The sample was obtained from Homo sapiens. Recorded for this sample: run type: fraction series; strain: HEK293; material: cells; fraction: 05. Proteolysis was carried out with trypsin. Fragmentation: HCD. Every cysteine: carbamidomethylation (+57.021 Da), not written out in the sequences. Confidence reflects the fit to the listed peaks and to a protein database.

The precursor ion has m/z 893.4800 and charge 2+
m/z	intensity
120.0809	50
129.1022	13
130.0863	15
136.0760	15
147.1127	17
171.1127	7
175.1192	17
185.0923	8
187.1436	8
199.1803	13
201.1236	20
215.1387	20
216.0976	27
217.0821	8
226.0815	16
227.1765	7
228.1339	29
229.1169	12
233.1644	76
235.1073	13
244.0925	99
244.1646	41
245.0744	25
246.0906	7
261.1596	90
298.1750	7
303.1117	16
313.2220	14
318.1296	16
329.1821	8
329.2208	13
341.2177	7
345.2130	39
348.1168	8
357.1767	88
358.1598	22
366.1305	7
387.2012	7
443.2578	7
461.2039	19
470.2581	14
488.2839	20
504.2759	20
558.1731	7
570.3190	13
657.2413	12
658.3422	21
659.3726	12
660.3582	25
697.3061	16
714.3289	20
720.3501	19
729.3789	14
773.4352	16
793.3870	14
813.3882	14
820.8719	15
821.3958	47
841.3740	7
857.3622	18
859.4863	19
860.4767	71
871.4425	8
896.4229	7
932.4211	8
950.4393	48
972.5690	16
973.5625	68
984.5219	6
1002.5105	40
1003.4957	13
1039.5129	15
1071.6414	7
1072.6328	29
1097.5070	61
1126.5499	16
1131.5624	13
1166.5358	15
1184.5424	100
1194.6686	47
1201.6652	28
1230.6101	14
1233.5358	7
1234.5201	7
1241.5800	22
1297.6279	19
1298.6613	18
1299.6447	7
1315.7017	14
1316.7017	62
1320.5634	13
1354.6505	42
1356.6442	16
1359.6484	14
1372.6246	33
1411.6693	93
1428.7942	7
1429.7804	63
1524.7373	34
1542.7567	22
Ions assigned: 244.0925: b2, 357.1767: b3, 860.4767: y8, 973.5625: y9, 1429.7804: y13, 1316.7017: y12, 244.1646: y2, 345.2130: y3, 1072.6328: y10, 1201.6652: y11, 216.0976: a2, 660.3582: y6, 358.1598: LDE internal, 714.3289: b6, 1298.6613: y12-H2O, 147.1127: y1, 773.4352: y7, 226.0815: b2-H2O, 697.3061: b6-NH3, 130.0863: y1-NH3, 813.3882: b7, 470.2581: b4, 129.1022: y1-H2O, 329.1821: a3, 298.1750: VTP internal, 1299.6447: y12-NH3
Likeliest peptide: NEILDEVISLSQ(+0.98)VTPK (confidence 99%)
Elemental formula: C78H132N18O29
Monoisotopic mass: 1784.9408 Da
Intensity explained: 35%
Neutral mass: 1784.945 Da
Residues whose order the peaks leave open: N1-E2, S11-V13